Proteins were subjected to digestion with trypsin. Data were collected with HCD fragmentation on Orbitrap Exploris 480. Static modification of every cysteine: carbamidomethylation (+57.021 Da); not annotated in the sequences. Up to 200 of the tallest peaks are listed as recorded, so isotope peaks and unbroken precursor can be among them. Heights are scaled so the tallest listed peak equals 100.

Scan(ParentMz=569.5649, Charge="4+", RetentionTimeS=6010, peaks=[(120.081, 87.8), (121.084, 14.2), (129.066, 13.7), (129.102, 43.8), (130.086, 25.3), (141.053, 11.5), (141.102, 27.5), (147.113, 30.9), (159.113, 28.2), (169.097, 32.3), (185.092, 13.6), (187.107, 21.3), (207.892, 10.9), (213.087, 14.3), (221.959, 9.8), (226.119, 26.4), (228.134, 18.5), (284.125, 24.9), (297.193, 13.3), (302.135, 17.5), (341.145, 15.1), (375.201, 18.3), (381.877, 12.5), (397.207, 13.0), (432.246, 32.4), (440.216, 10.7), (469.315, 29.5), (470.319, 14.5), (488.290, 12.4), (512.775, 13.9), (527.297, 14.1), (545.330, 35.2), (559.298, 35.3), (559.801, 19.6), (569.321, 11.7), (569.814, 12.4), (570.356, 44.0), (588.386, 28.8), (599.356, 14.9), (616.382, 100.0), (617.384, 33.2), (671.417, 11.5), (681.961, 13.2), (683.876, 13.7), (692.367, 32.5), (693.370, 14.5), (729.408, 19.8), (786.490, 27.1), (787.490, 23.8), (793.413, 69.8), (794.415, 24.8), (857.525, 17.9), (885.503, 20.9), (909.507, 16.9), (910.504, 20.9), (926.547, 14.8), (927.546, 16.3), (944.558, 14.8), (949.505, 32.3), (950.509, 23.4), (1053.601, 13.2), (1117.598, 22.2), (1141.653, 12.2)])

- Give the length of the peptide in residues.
  22 residues.

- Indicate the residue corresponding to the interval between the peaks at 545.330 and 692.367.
  Here the gap is 147.037, a match for methionine (M) with oxidation with its residue mass of 147.035.

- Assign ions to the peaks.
  147.113 = y1 +K; 159.113 = y3++ +AV; 432.246 = y4 +D; 545.330 = y5 +I; 692.367 = y6 +M[Oxidation]; 793.413 = y7 +T; 397.207 = y7++; 949.505 = y9 +GV; 1117.598 = y11 +PA; 559.298 = y11++; 469.315 = b4; 616.382 = b5 +F; 786.490 = b7 +IG; 857.525 = b8 +A; 944.558 = b9 +S; 129.102 = y1-H2O; 130.086 = y1-NH3; 885.503 = y9-CH4SO; 1053.601 = y11-CH4SO; 527.297 = y11-CH4SO++; 599.356 = b5-NH3; 926.547 = b9-H2O; 683.876 = b14-NH3++; 588.386 = a5; 129.066 = int(GA); 141.102 = int(PA-CO); 169.097 = int(PA); 185.092 = int(DP-CO); 187.107 = int(SV); 213.087 = int(DP); 226.119 = int(PAG); 228.134 = int(LN); 284.125 = int(DPA); 302.135 = int(SVD); 341.145 = int(DPAG); 375.201 = int(NLF); 488.290 = int(LNLF); 120.081 = imm F; 121.084 = imm F iso1; 470.319 = b4 iso1; 559.801 = y11++ iso1; 617.384 = b5 iso1; 693.370 = y6 iso1; 787.490 = b7 iso1; 794.415 = y7 iso1; 927.546 = b9-H2O iso1; 950.509 = y9 iso1

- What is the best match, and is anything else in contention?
  KLNLFIGASVDPAGVTM[Oxidation]IDAVK
Conf.: 0.99
Other possibilities: nothing close

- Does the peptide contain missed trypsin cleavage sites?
  missed=1; after K1.

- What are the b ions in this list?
  b4, b5, b7, b8 and b9.

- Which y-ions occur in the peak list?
  y1, y3, y4, y5, y6, y7, y9 and y11.

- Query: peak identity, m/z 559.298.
  What appears at m/z 559.298 is y11++, namely the last 11 residues (PAGVTMIDAVK), charge 2+.